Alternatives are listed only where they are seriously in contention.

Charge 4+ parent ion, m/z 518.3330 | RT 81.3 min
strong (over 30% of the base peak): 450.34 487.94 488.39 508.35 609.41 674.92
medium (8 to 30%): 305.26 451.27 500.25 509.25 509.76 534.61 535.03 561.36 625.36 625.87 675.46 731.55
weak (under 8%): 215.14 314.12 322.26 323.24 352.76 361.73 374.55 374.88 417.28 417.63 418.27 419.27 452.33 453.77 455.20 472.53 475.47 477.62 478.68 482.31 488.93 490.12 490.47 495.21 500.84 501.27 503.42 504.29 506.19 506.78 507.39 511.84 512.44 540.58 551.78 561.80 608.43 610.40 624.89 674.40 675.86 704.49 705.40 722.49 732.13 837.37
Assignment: [+304.2071]-K[+304.2071]GDLVQVITGK[+304.2071]
Chance of being right: 99%
Modifications: a TMTpro tag on the N-terminus, a TMTpro tag on K1 and a TMTpro tag on K11 | Monoisotopic mass: 2069.3030 Da | Explained intensity: 32% | Species: Streptomyces formicae | Precursor neutral mass: 2069.303 Da
Annotation:
508.35  y2
674.92  b7++
609.41  y3
625.36  b6++
509.25  y2 M+1
731.55  b8++
305.26  y3++
561.36  b5++
610.40  y3 M+1
704.49  y4-H2O

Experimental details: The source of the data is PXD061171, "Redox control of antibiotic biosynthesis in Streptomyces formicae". This one is from Streptomyces formicae. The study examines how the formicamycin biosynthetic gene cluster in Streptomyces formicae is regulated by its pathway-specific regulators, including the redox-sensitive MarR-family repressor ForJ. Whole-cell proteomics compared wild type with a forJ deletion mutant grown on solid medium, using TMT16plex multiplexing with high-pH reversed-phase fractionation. Recorded for this sample: material: whole-cell biomass; medium: SFM agar; time: 5 days growth. The protein sample was treated with trypsin for digestion. MS2 spectra: CID, acquired on Orbitrap Eclipse. MS2 resolution: low (0.5 m/z tolerance).